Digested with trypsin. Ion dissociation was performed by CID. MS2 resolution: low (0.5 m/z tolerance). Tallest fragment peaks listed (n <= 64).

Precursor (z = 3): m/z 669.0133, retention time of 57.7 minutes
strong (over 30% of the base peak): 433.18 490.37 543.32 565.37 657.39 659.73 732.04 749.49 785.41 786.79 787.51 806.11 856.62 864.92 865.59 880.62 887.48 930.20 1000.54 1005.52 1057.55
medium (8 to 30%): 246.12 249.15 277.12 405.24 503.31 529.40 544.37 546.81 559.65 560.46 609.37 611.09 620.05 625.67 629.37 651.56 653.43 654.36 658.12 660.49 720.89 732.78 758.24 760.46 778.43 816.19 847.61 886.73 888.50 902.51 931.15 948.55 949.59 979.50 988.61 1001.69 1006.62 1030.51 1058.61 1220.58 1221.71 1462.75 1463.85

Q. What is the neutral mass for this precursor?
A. Neutral mass: 2004.018 Da; formula: (m/z − 1.00728) × 3.

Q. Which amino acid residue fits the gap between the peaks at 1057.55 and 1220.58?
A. They sit 163.03 apart, and that matches tyrosine (Y) (residue mass 163.06).

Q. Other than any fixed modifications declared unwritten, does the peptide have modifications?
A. Modifications to report: none.

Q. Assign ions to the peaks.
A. 246.12 = y2 +VK, 543.32 = y5 +PAE, 785.41 = y7 +NQ, 948.55 = y8 +Y, 1005.52 = y9 +G, 503.31 = y9^2, 559.65 = y10^2 +I, 786.79 = y14^2, 864.92 = y16^2 +GV, 277.12 = b2 +YI, 433.18 = b4 +GV, 629.37 = b6 +PV, 887.48 = b8 +EE, 1000.54 = b9 +I, 1057.55 = b10 +G, 529.40 = b10^2, 1220.58 = b11 +Y, 611.09 = b11^2, 1462.75 = b13 +NQ, 732.04 = b13^2, 816.19 = b15^2 +PA, 880.62 = b16^2 +E, 930.20 = b17^2 +V, 653.43 = y6-H2O, 654.36 = y6-NH3, 249.15 = a2, 405.24 = a4, 544.37 = y5 M+1, 888.50 = b8 M+1, 949.59 = y8 M+1, 1001.69 = b9 M+1, 1006.62 = y9 M+1, 1058.61 = b10 M+1, 1221.71 = b11 M+1, 1463.85 = b13 M+1

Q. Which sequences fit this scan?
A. YIGVPVEEIGYNQPAEVK (secure)